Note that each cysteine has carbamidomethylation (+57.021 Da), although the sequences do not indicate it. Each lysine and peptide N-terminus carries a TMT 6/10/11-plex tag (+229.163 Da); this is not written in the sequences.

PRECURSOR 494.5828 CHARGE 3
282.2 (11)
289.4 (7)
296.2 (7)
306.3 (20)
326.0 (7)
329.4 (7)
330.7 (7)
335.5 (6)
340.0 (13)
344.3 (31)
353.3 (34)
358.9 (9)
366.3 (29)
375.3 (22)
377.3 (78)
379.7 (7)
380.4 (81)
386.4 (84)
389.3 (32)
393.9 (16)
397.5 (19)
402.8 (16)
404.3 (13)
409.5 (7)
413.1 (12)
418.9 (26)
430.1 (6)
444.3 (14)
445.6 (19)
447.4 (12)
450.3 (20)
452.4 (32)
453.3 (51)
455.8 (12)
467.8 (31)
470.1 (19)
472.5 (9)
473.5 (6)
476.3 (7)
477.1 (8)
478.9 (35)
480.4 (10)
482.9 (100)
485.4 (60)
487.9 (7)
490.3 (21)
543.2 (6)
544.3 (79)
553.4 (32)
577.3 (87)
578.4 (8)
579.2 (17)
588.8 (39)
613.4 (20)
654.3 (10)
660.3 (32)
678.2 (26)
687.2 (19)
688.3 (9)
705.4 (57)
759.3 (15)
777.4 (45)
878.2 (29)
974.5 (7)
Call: S(ph)PPSVQSLAMR
Est. probability: 99%
Other contenders: none
Calculated monoisotopic mass: 1480.7312 Da | Precursor mass error: -3.1 ppm | Bonds covered: 8 of 10 | Protein: Histone-lysine N-methyltransferase EHMT2 (EHMT2, Q96KQ7) | Residues: 140-150 | Order not shown by the fragments: P2-S4
What each peak is: 289.4 y5++; 353.3 y6++; 377.3 y3; 380.4 b5-H2O++; 389.3 b5++; 393.9 y7-H2O++; 402.8 y7++; 404.3 b6-H3PO4++; 444.3 b6-H2O++; 453.3 b6++; 476.3 b2-H2O; 487.9 b7-H2O++; 490.3 y4; 543.2 y10++; 544.3 b8-H2O++; 553.4 b8++; 577.3 y5; 578.4 y5 13C; 588.8 b9++; 654.3 b10++; 660.3 b4-H2O; 678.2 b4; 705.4 y6; 777.4 b5; 974.5 b7-H2O

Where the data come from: The sample material stems from Homo sapiens. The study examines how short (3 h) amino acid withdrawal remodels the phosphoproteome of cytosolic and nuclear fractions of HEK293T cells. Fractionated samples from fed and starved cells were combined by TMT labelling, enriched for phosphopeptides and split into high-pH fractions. Sample conditions: strain: HEK293T; material: cells; extract: phosphopeptide enrichment (Fe-NTA); fraction: 6. Peptides were generated by digestion with trypsin. Acquired on Orbitrap Fusion Lumos with CID. Fragment tolerance: 0.5 m/z.